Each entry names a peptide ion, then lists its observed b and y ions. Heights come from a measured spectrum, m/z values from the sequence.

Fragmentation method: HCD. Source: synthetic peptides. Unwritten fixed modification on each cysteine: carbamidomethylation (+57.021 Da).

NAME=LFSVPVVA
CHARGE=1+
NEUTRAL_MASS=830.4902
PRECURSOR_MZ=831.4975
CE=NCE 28
189.1234(40) <y2>
261.1598(40) <b2>
348.1918(60) <b3>
385.2445(999) <y4>
447.2602(70) <b4>
643.3813(60) <b6>
$$$$

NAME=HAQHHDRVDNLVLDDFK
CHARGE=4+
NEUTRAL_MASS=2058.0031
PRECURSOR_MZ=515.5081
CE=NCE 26
147.1128(70) <y1>
209.1033(20) <b2>
237.6140(10) <b4++>
294.1812(380) <y2>
306.1435(10) <b5++>
319.1632(50) <y5++>
366.1725(150) <b9+++>
368.6974(10) <y6++>
404.1869(150) <b10+++>
409.2082(50) <y3>
441.8816(400) <b11+++>
474.2208(60) <b4>
474.9044(90) <b12+++>
512.5991(20) <b13+++>
524.2351(140) <y4>
529.2705(90) <y13+++>
548.7552(40) <b9++>
550.9413(50) <b14+++>
589.2837(180) <b15+++>
605.7767(679) <b10++>
617.6430(10) <y15+++>
637.3192(649) <y5>
641.3220(50) <y16+++>
662.3187(999) <b11++>
667.3591(10) <y11++>
711.8529(300) <b12++>
724.8726(60) <y12++>
736.3876(180) <y6>
768.3950(30) <b13++>
793.4021(30) <y13++>
825.9084(10) <b14++>
883.4219(70) <b15++>
963.5146(40) <y8>
$$$$

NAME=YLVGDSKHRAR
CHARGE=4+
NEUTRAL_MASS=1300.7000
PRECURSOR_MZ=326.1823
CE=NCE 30
175.1190(130) <y1>
246.1561(50) <y2>
252.1525(60) <y6+++>
270.1617(160) <y4++>
277.1547(20) <b2>
309.5020(20) <y8+++>
334.2092(70) <y5++>
377.7252(529) <y6++>
435.2386(90) <y7++>
463.7494(999) <y8++>
513.2836(280) <y9++>
539.3161(30) <y4>
$$$$

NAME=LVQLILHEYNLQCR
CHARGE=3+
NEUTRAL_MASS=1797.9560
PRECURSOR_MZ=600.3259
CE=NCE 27
175.1190(20) <y1>
213.1598(300) <b2>
288.6497(10) <y4++>
335.1496(40) <y2>
341.2183(130) <b3>
454.3024(30) <b4>
463.2082(80) <y3>
560.2537(160) <y8++>
567.3865(10) <b5>
576.2922(50) <y4>
616.7957(180) <y9++>
673.3377(220) <y10++>
690.3351(80) <y5>
729.8798(480) <y11++>
793.9090(999) <y12++>
843.4432(210) <y13++>
853.3985(70) <y6>
982.4411(110) <y7>
1119.5000(80) <y8>
1232.5841(50) <y9>
1345.6681(10) <y10>
$$$$

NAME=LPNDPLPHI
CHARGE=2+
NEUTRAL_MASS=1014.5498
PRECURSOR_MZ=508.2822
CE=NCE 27
211.1441(70) <b2>
269.1608(50) <y2>
288.6788(10) <y5++>
325.1870(20) <b3>
366.2136(300) <y3>
440.2140(160) <b4>
442.7349(130) <b8++>
451.7402(999) <y8++>
479.2976(20) <y4>
537.2667(50) <b5>
576.3504(300) <y5>
650.3508(80) <b6>
691.3774(80) <y6>
747.4036(30) <b7>
805.4203(170) <y7>
884.4625(20) <b8>
902.4730(100) <y8>
$$$$

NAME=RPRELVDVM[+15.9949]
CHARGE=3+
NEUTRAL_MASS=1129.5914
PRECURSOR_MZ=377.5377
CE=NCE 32
166.0532(210) <y1>
205.6348(10) <b3++>
254.1611(20) <b2>
265.1216(20) <y2>
270.1561(70) <b4++>
326.6981(90) <b5++>
376.2323(90) <b6++>
433.7458(999) <b7++>
483.2800(20) <b8++>
$$$$

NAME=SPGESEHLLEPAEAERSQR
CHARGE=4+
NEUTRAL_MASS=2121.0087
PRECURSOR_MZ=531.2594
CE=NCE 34
175.1190(110) <y1>
185.0921(120) <b2>
242.1135(30) <b3>
273.6590(40) <y4++>
348.5125(80) <y9+++>
362.6485(80) <b7++>
371.1561(30) <b4>
373.6988(130) <y6++>
390.2096(30) <y3>
419.1905(30) <b8++>
438.2201(50) <y7++>
473.7387(60) <y8++>
512.6024(200) <y13+++>
522.2651(999) <y9++>
555.6165(20) <y14+++>
578.2761(50) <b16+++>
584.6272(140) <y15+++>
586.7864(410) <y10++>
627.6414(60) <y16+++>
643.3284(919) <y11++>
646.6486(719) <y17+++>
678.9995(140) <y18+++>
699.8704(410) <y12++>
724.2897(60) <b7>
768.3999(120) <y13++>
832.9212(20) <y14++>
875.4330(10) <y7>
876.4372(40) <y15++>
$$$$